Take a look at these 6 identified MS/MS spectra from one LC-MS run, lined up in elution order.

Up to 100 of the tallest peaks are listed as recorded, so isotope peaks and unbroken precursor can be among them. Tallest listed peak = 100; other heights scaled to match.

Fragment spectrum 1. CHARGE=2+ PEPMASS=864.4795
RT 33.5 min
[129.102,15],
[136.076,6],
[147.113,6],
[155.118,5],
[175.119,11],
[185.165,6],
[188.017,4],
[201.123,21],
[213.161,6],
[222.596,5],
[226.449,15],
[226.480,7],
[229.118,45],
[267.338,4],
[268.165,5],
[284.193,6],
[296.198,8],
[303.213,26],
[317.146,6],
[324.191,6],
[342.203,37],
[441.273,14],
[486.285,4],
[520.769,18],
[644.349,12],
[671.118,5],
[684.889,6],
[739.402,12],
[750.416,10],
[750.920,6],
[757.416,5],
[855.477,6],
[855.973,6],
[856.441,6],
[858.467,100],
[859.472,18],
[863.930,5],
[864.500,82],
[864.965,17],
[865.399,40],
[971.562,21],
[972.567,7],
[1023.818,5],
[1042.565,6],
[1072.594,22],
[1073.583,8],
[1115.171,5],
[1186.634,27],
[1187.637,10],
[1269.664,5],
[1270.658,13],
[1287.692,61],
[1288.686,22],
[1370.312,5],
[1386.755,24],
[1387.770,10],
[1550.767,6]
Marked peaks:
m/z 175.119: y1 +R
m/z 303.213: y2 +K
m/z 858.467: y7
m/z 971.562: y8 +L
m/z 486.285: y8++
m/z 1072.594: y9 +T
m/z 1186.634: y10 +N
m/z 1287.692: y11 +T
m/z 644.349: y11++
m/z 1386.755: y12 +V
m/z 750.416: y13++ +I
m/z 229.118: b2 +EV
m/z 342.203: b3 +I
m/z 441.273: b4 +V
m/z 757.416: b7 +TNT
m/z 1269.664: y11-H2O
m/z 1270.658: y11-NH3
m/z 684.889: y12-H2O++
m/z 324.191: b3-H2O
m/z 739.402: b7-H2O
m/z 201.123: a2
m/z 855.477: prec-H2O++
m/z 185.165: int VI-CO
m/z 213.161: int VI
m/z 317.146: int TNT
m/z 750.920: y13++ M+1
m/z 855.973: prec-H2O++ M+1
m/z 859.472: y7 M+1
m/z 972.567: y8 M+1
m/z 1187.637: y10 M+1
m/z 1288.686: y11 M+1
Match: EVIVTNTLPITEDKR - 99%
Modified residues: none
Calculated monoisotopic mass: 1726.9465 Da
Share of listed intensity explained: 66%
Backbone bonds with an ion: 9 of 14

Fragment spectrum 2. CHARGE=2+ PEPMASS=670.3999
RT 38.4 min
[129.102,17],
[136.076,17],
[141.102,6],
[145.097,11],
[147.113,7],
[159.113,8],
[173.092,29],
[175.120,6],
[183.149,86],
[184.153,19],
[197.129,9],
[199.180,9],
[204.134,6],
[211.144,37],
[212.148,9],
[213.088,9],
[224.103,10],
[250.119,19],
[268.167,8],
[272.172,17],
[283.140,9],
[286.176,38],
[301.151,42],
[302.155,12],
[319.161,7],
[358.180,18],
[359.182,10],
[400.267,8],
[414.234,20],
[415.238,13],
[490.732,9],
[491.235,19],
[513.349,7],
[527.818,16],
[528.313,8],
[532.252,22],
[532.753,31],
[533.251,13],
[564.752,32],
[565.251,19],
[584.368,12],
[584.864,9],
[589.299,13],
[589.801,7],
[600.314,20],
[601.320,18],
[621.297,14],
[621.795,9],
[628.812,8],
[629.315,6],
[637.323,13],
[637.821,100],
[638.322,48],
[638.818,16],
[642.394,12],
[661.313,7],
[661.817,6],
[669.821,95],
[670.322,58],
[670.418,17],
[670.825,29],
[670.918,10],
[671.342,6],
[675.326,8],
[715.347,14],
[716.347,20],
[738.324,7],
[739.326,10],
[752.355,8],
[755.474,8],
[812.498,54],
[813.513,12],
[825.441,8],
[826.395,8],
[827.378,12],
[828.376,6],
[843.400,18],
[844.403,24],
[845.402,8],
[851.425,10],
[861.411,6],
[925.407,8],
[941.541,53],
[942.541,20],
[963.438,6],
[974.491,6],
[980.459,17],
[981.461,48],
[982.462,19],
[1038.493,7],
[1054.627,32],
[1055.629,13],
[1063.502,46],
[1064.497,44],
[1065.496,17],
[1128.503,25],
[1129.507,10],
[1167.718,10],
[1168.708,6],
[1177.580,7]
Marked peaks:
m/z 175.120: y1 +R
m/z 272.172: y2 +P
m/z 400.267: y3 +K
m/z 513.349: y4 +L
m/z 642.394: y5 +E
m/z 755.474: y6 +L
m/z 812.498: y7 +G
m/z 941.541: y8 +E
m/z 1054.627: y9 +L
m/z 527.818: y9++
m/z 1167.718: y10 +L
m/z 173.092: b2 +TA
m/z 286.176: b3 +L
m/z 268.167: b3-H2O
m/z 145.097: a2
m/z 942.541: y8 M+1
m/z 1055.629: y9 M+1
Match: TALLEGLELKPR - 99%
Modified residues: none
Calculated monoisotopic mass: 1338.7871 Da
Share of listed intensity explained: 18%
Backbone bonds with an ion: 10 of 11

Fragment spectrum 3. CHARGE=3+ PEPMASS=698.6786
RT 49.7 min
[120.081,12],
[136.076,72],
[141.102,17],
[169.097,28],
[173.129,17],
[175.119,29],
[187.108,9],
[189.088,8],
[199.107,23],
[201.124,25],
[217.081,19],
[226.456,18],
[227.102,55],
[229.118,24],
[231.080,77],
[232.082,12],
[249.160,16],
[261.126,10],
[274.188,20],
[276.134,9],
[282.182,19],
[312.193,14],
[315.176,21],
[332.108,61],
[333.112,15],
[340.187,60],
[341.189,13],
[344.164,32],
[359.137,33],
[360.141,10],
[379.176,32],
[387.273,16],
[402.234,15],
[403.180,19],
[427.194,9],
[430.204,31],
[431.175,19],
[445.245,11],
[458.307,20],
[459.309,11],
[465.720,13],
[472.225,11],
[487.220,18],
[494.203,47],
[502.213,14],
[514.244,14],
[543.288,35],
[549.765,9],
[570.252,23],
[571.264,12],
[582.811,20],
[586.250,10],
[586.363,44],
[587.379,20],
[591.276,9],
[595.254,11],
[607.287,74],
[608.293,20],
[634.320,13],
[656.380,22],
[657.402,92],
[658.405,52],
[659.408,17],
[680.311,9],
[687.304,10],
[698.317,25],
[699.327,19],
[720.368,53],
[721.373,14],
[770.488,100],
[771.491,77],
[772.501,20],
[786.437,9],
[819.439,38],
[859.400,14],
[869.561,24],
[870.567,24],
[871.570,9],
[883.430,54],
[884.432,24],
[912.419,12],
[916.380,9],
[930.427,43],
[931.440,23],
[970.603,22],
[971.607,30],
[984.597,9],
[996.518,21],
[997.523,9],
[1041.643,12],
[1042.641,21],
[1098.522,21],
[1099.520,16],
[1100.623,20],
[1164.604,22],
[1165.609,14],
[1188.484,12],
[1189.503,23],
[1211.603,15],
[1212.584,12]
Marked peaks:
m/z 175.119: y1 +R
m/z 379.176: y3 +GM(ox)
m/z 494.203: y4 +D
m/z 607.287: y5 +L
m/z 720.368: y6 +L
m/z 883.430: y7 +Y
m/z 996.518: y8 +L
m/z 1164.604: y10 +PA
m/z 582.811: y10++
m/z 229.118: b2 +VE
m/z 591.276: b5 +FQS
m/z 859.400: b9
m/z 930.427: b10 +A
m/z 1098.522: b12 +PA
m/z 1211.603: b13 +L
m/z 315.176: y3-CH4SO
m/z 430.204: y4-CH4SO
m/z 543.288: y5-CH4SO
m/z 819.439: y7-CH4SO
m/z 487.220: b4-NH3
m/z 687.304: b7-H2O
m/z 912.419: b10-H2O
m/z 201.124: a2
m/z 282.182: int PAL
m/z 445.245: int PALY
m/z 120.081: F immonium
m/z 136.076: Y immonium
m/z 608.293: y5 M+1
m/z 721.373: y6 M+1
m/z 884.432: y7 M+1
m/z 997.523: y8 M+1
m/z 1099.520: b12 M+1
m/z 1165.609: y10 M+1
Match: VEFQSGGPGAPALYLLDGM(ox)R - 99%
Modified residues: oxidation on M19
Calculated monoisotopic mass: 2093.0252 Da
Share of listed intensity explained: 36%
Backbone bonds with an ion: 11 of 19

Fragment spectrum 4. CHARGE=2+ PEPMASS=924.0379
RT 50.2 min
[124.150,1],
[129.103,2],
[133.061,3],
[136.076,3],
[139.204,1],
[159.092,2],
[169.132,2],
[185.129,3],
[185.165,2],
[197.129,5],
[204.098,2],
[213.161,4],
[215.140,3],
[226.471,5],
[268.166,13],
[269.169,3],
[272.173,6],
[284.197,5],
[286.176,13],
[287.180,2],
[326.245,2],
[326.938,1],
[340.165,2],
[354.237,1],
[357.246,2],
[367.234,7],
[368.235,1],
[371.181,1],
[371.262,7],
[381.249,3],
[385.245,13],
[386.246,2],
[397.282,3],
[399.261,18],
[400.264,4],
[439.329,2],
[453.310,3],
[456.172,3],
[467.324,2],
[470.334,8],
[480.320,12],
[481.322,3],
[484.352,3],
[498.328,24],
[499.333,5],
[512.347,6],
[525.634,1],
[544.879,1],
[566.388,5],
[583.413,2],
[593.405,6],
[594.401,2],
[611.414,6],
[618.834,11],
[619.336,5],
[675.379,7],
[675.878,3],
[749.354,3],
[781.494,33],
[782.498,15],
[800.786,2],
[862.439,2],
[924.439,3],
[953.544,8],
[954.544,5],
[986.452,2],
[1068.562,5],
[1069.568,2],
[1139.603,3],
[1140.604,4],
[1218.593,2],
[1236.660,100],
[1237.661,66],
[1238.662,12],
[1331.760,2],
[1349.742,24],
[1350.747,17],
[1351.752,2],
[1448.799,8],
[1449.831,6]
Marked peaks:
m/z 272.173: y2 +PR
m/z 781.494: y7
m/z 953.544: y9 +GD
m/z 1068.562: y10 +D
m/z 1139.603: y11 +A
m/z 1236.660: y12 +P
m/z 618.834: y12++
m/z 1349.742: y13 +L
m/z 675.379: y13++
m/z 1448.799: y14 +V
m/z 215.140: b2 +LT
m/z 286.176: b3 +A
m/z 399.261: b4 +L
m/z 498.328: b5 +V
m/z 611.414: b6 +L
m/z 197.129: b2-H2O
m/z 268.166: b3-H2O
m/z 381.249: b4-H2O
m/z 480.320: b5-H2O
m/z 593.405: b6-H2O
m/z 470.334: a5
m/z 185.129: int AL
m/z 185.165: int LV-CO
m/z 213.161: int LV
m/z 284.197: int ALV
m/z 326.245: int LVL
m/z 385.245: int TALV
m/z 397.282: int ALVL
m/z 456.172: int PADGD
m/z 269.169: b3-H2O M+1
m/z 287.180: b3 M+1
m/z 386.246: int TALV M+1
m/z 400.264: b4 M+1
m/z 481.322: b5-H2O M+1
m/z 499.333: b5 M+1
m/z 619.336: y12++ M+1
m/z 675.878: y13++ M+1
m/z 782.498: y7 M+1
m/z 954.544: y9 M+1
m/z 1069.568: y10 M+1
m/z 1140.604: y11 M+1
m/z 1237.661: y12 M+1
m/z 1238.662: y12 M+2
m/z 1350.747: y13 M+1
m/z 1351.752: y13 M+2
Match: LTALVLPADGDPTIVVPR - 99%
Modified residues: none
Calculated monoisotopic mass: 1846.0564 Da
Share of listed intensity explained: 85%
Backbone bonds with an ion: 10 of 17

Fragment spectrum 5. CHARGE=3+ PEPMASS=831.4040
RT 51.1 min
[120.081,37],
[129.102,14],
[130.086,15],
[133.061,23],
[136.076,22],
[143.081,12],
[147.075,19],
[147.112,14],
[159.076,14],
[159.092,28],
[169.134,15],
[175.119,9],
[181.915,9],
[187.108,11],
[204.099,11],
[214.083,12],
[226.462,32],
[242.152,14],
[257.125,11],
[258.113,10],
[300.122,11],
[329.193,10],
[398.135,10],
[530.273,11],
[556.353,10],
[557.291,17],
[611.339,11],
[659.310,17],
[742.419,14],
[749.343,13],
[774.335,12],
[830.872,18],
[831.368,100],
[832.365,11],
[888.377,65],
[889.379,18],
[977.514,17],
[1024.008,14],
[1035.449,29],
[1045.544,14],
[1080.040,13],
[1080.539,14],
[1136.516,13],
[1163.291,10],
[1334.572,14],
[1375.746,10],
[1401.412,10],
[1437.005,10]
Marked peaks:
m/z 175.119: y1 +R
m/z 329.193: y3 +PG
m/z 530.273: y6 +GSG
m/z 659.310: y7 +E
m/z 774.335: y8 +D
m/z 888.377: y10 +GG
m/z 1035.449: y11 +F
m/z 159.076: b2 +TG
m/z 557.291: b6
m/z 257.125: y6-NH3++
m/z 1334.572: y14-H2O
m/z 120.081: F immonium
m/z 889.379: y10 M+1
Match: TGLDGIGGVSVLASETFGGDEGSGPGR - 90%
Modified residues: none
Calculated monoisotopic mass: 2491.1827 Da
Share of listed intensity explained: 31%
Backbone bonds with an ion: 9 of 26

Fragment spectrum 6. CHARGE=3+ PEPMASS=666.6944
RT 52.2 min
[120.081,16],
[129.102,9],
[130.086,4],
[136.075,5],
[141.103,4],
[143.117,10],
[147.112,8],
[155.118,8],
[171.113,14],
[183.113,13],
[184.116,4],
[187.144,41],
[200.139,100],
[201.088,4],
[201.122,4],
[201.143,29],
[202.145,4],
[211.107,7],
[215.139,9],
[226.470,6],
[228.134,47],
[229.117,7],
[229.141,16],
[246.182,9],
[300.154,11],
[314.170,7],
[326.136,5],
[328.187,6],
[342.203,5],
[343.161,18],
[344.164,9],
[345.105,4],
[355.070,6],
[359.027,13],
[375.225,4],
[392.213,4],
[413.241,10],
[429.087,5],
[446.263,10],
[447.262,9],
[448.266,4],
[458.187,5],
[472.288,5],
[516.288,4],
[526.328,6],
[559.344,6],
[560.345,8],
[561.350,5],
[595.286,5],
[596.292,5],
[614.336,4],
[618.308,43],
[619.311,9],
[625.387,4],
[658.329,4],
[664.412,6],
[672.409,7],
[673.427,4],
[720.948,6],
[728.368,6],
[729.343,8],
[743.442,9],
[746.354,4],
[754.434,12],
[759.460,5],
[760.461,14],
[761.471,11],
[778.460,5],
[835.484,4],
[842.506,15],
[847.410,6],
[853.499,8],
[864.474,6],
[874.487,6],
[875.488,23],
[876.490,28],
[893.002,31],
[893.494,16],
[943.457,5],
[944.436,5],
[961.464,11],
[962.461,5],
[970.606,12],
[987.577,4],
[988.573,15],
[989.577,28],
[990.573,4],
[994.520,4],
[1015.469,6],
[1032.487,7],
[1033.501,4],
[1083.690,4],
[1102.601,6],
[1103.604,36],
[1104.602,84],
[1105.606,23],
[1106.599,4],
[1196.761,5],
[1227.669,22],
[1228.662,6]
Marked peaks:
m/z 147.112: y1 +K
m/z 392.213: y4 +GTS
m/z 618.308: y6 +PE
m/z 746.354: y7 +Q
m/z 847.410: y8 +T
m/z 961.464: y9 +N
m/z 1032.487: y10 +A
m/z 171.113: b2 +VA
m/z 300.154: b3 +E
m/z 413.241: b4 +L
m/z 526.328: b5 +I
m/z 625.387: b6 +V
m/z 754.434: b7 +E
m/z 853.499: b8 +V
m/z 129.102: y1-H2O
m/z 130.086: y1-NH3
m/z 728.368: y7-H2O
m/z 729.343: y7-NH3
m/z 943.457: y9-H2O
m/z 944.436: y9-NH3
m/z 1015.469: y10-NH3
m/z 835.484: b8-H2O
m/z 143.117: a2
m/z 619.311: y6 M+1
m/z 962.461: y9 M+1
Match: VAELIVEVLANTQPEGTSK - 99%
Modified residues: none
Calculated monoisotopic mass: 1997.0681 Da
Share of listed intensity explained: 19%
Backbone bonds with an ion: 14 of 18
Looks chimeric with: NLDLDSIIAEVK, 2+, precursor 665.37. Ions: b2 228.134, y2 246.182, b3 343.161, y3 375.225, y4 446.263, y5 559.344, y7 759.460, y8 874.487, y10 1102.601

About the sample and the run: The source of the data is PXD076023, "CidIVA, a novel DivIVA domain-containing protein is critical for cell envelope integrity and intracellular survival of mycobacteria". The sample: organism: Mycobacterium smegmatis; material: cell lysate immunoprecipitate; treatment: anti-FLAG pull-down; time: 12 h growth. Cleaved with trypsin. Acquired on orbitrap with HCD.